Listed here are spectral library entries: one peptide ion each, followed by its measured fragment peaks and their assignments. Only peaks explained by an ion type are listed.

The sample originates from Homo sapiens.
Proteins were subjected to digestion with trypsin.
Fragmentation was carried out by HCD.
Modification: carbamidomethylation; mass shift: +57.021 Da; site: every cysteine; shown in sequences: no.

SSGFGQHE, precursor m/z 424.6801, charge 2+
761.3181 | 17 "y7"
743.3120 | 6 "y7-H2O"
674.2885 | 91 "y6"
657.2622 | 9 "y6-NH3"
656.2783 | 13 "y6-H2O"
617.2679 | 33 "y5"
470.1985 | 70 "y4"
453.1714 | 8 "y4-NH3"
413.1763 | 5 "y3"
396.1505 | 7 "y3-NH3"
395.1673 | 6 "y3-H2O"
333.1530 | 5 "FGQ internal"
323.1461 | 8 "GQH internal"
309.1362 | 10 "y5^2+"
285.1192 | 100 "y2"
267.1071 | 12 "y2-H2O"
232.0922 | 8 "b3"
214.0816 | 31 "b3-H2O"
205.0965 | 7 "GF internal"
186.0869 | 4 "GQ internal"
177.1022 | 31 "GF-CO internal"
175.0712 | 48 "b2"
157.0605 | 18 "b2-H2O"
147.0764 | 76 "a2"
145.0602 | 11 "SG internal"
120.0808 | 38 "F immonium"
110.0713 | 40 "H immonium"
Reliability: 0.99

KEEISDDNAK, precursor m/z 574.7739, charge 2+
1020.4484 | 48 "y9"
1002.4390 | 9 "b9"
931.3979 | 10 "b8"
891.4118 | 37 "y8"
873.3978 | 9 "y8-H2O"
817.3585 | 7 "b7"
762.3637 | 17 "y7"
649.2787 | 31 "y6"
566.2584 | 13 "precursor-NH3^2+"
565.7680 | 11 "precursor-H2O^2+"
447.2196 | 13 "y4"
387.1879 | 11 "b3"
369.1777 | 7 "b3-H2O"
332.1931 | 14 "y3"
259.0929 | 10 "EE internal"
258.1461 | 10 "b2"
240.1355 | 21 "b2-H2O"
218.1504 | 14 "y2"
200.1396 | 9 "y2-H2O"
147.1132 | 26 "y1"
130.0863 | 12 "y1-NH3"
129.1024 | 100 "y1-H2O"
102.0551 | 5 "E immonium"
101.1070 | 7 "a1"
Reliability: 0.99